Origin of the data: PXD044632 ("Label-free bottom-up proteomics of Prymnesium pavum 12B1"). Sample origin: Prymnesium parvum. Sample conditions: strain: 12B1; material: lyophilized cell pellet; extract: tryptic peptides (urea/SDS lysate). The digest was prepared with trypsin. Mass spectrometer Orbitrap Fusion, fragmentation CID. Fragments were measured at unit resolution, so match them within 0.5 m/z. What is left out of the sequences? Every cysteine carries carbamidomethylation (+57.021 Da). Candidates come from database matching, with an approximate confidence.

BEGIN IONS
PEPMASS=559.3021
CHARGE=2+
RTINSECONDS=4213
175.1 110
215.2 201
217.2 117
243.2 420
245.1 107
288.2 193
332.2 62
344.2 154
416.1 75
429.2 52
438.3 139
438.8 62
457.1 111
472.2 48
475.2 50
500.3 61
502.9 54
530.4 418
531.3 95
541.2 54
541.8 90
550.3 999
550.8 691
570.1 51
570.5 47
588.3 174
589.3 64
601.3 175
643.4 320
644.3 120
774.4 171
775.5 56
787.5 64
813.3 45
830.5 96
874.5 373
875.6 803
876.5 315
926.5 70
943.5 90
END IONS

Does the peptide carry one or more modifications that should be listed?
No modifications to list.

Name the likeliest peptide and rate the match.
LETMLNQIR 0.99

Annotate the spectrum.
y1 175.1, a2 215.2, b2 243.2, y2 288.2, b3 344.2, y3 416.1, y7++ 438.3, b4 475.2, y8++ 502.9, y4 530.4, y4 M+1 531.3, p-H2O++ 550.3, b5-H2O 570.5, b5 588.3, b5 M+1 589.3, y5 643.4, y5 M+1 644.3, y6 774.4, y6 M+1 775.5, b7-NH3 813.3, b7 830.5, y7 875.6, y7 M+1 876.5, b8-NH3 926.5, b8 943.5

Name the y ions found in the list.
y1, y2, y3, y4, y5, y6, y7 and y8.